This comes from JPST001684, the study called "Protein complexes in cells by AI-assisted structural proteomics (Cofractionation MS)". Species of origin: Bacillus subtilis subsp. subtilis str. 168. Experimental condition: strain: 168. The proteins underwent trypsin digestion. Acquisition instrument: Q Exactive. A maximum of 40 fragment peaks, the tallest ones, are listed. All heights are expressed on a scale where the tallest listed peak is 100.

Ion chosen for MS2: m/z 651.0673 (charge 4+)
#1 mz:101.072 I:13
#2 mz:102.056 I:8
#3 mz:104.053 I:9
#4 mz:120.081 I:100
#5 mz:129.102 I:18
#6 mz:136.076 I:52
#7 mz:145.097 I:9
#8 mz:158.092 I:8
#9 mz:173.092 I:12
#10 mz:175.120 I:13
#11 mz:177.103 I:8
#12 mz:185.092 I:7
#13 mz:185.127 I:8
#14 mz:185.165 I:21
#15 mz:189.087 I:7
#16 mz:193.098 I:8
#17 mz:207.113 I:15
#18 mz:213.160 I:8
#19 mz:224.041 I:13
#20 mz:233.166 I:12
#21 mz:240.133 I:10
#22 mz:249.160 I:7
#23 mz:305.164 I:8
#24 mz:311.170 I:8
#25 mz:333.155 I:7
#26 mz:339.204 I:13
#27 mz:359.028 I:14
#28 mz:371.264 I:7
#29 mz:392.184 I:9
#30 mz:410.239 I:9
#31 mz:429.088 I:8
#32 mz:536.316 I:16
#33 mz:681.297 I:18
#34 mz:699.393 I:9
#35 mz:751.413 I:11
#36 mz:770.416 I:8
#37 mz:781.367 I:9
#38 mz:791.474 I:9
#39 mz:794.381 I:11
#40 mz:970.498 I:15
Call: MVHNGIEYADM[+15.9949]QLIAEAYTFLR
Confidence: 85%
Other possibilities: another sequence or form 15%
Formula: C116H177N29O35S2 | Monoisotopic mass: 2600.2403 Da | Share of listed intensity explained: 48% | Bond coverage: 6 of 21 | Source protein: 6-phosphogluconate dehydrogenase, NAD(+)-dependent, decarboxylating (gntZ, P12013) | Residues: 182-203 | Protein's organism: Bacillus subtilis | Neutral mass: 2600.240 Da
Fragment assignments:
ion	m/z
immonium Q	101.072
immonium E	102.056
immonium M	104.053
immonium F	120.081
immonium Y	136.076
y(1)-NH3	158.092
y(1)	175.120
internal IA	185.127
y(4)	536.316
y(5)	699.393
y(6)	770.416
b(7)	781.367
y(8)	970.498